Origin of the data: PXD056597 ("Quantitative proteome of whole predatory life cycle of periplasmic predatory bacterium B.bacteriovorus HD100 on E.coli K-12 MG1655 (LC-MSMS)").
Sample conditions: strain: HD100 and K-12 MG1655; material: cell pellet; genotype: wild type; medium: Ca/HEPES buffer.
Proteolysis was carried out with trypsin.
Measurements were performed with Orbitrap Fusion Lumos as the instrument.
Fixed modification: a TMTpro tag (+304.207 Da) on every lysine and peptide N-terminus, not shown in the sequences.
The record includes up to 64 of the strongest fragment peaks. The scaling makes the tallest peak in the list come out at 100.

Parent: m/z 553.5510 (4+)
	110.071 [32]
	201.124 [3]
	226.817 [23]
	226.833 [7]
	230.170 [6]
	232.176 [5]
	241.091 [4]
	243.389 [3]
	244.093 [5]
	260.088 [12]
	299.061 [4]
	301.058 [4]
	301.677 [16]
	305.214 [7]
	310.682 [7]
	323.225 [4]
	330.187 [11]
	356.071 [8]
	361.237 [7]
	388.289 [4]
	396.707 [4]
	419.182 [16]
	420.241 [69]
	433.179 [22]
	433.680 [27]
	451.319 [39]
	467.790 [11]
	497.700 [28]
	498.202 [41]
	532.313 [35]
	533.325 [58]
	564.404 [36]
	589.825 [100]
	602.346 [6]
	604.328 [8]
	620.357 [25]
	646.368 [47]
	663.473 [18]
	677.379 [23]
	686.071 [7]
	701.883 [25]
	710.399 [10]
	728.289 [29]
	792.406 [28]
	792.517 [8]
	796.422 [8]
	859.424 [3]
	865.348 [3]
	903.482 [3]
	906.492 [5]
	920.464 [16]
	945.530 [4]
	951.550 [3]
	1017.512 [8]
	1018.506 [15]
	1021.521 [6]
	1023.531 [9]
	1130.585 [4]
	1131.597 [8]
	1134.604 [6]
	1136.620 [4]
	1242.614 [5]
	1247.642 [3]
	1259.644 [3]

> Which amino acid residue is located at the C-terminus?
Lysine, i.e. K.

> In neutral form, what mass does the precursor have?
Taking the proton mass 1.00728 off the m/z and then multiplying by 4 gives 2210.175 Da.

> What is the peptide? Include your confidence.
DISGDQIDENVNRK, probability 99%

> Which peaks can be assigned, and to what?
201.12 -> int IS, 244.09 -> int DQ, 260.09 -> int SGD, 305.21 -> intact tag, 361.24 -> y3^2+, 420.24 -> b1, 451.32 -> y1, 467.79 -> y5^2+, 532.31 -> y6^2+, 533.33 -> b2, 589.83 -> y7^2+, 602.35 -> b3-H2O, 620.36 -> b3, 646.37 -> y8^2+, 677.38 -> b4, 701.88 -> y9-NH3^2+, 710.40 -> y9^2+, 792.41 -> b5, 796.42 -> y11^2+, 920.46 -> b6

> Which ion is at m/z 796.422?
That's y11^2+ at m/z 796.422, in other words the last 11 residues (GDQIDENVNRK), charge 2+.

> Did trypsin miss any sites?
n = 1; after R13.